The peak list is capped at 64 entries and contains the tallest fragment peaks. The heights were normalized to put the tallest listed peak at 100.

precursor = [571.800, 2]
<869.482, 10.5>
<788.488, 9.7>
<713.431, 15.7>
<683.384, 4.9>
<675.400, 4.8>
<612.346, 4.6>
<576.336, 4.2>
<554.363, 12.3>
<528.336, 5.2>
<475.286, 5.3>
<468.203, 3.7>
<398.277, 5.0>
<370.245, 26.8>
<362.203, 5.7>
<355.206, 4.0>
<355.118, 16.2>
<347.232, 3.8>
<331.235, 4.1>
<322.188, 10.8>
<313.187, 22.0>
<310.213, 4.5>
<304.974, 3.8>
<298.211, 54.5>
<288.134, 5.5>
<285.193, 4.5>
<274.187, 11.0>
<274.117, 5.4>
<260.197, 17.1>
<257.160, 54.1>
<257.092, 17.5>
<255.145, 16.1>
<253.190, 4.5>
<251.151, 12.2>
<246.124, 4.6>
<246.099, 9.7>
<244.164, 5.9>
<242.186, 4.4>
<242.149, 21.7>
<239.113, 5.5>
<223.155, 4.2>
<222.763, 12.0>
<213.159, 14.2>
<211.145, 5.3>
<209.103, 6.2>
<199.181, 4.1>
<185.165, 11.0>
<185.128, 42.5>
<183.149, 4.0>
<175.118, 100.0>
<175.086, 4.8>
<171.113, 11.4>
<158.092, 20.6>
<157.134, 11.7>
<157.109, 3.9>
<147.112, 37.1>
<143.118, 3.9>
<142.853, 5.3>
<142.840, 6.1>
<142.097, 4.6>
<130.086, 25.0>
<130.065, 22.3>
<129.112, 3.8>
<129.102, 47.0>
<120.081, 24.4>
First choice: GC(cam)HLVTQSLK - very likely
Formula: C48H83N15O15S
Cleavages seen: 7 of 9
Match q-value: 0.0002
Protein match: Nucleolus and neural progenitor protein (Nepro, Q8R2U2)
Protein positions: 45-54
Assignments: 129.102 y1-H2O | 130.086 y1-NH3 | 147.112 y1 | 242.186 y2-H2O | 260.197 y2 | 347.232 y3 | 355.118 b3 | 468.203 b4 | 475.286 y4 | 576.336 y5 | 675.400 y6 | 788.488 y7

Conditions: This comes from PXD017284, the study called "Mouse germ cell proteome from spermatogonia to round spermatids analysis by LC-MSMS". organism=Mus musculus. The sample: material: male germ cells; fraction: fraction 4. Digestion enzyme: trypsin. Measured on Q Exactive HF (HCD).